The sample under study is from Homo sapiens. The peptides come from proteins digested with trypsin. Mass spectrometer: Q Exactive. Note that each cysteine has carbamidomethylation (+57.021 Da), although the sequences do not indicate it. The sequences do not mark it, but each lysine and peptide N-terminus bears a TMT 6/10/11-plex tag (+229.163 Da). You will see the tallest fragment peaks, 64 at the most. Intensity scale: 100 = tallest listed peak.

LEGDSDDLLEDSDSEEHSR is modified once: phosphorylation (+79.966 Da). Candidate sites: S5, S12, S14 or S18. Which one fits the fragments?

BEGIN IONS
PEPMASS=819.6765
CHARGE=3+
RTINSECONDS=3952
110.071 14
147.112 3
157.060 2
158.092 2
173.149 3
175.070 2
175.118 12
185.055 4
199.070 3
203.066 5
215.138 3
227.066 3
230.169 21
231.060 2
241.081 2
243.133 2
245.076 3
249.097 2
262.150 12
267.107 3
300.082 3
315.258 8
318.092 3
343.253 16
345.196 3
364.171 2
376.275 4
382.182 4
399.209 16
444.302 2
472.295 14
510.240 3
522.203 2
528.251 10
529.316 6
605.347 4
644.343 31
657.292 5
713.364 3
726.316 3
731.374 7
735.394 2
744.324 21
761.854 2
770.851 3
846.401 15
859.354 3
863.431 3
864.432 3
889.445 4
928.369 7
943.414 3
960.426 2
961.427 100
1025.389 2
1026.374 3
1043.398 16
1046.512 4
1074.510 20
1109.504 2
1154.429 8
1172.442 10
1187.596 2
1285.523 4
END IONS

The observation of y_6 at 744.324 and y_7 at 859.354 is consistent with S12 and inconsistent with S14. Localization to S12 is in line with y_2 at 262.150, y_3 at 399.209 and y_6 at 744.324; localization to S18 is not. The ion evidence from b_6 at 846.401, b_7 at 961.427 and b_8 at 1074.510 matches a modified S12 and not a modification on S5. LEGDSDDLLEDS[Phospho]DSEEHSR, modified at S12.

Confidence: 0.99
What each peak is:
- imm H, 110.071
- y_1-NH3, 158.092
- internal-DS-CO, 175.070
- y_1, 175.118
- internal-DS-H2O, 185.055
- internal-DS, 203.066
- internal-LE-CO, 215.138
- internal-ED-H2O, 227.066
- whole tag, 230.169
- internal-DD, 231.060
- internal-LE, 243.133
- internal-ED, 245.076
- internal-EH-H2O, 249.097
- y_2, 262.150
- internal-EH, 267.107
- internal-DSD-H2O, 300.082
- a_1, 315.258
- internal-DSD, 318.092
- b_1, 343.253
- y_3-NH3, 382.182
- y_3, 399.209
- a_2, 444.302
- b_2, 472.295
- y_4-H2O, 510.240
- y_9-H3PO4++, 522.203
- y_4, 528.251
- b_3, 529.316
- b_4, 644.343
- y_5, 657.292
- b_5-H2O, 713.364
- y_6-H2O, 726.316
- b_5, 731.374
- y_6, 744.324
- b_6, 846.401
- y_7, 859.354
- y_8-H3PO4, 928.369
- b_7-H2O, 943.414
- b_7, 961.427
- y_9-H3PO4, 1043.398
- a_8, 1046.512
- b_8, 1074.510
- y_10-H3PO4, 1172.442
- b_9, 1187.596
- y_11-H3PO4, 1285.523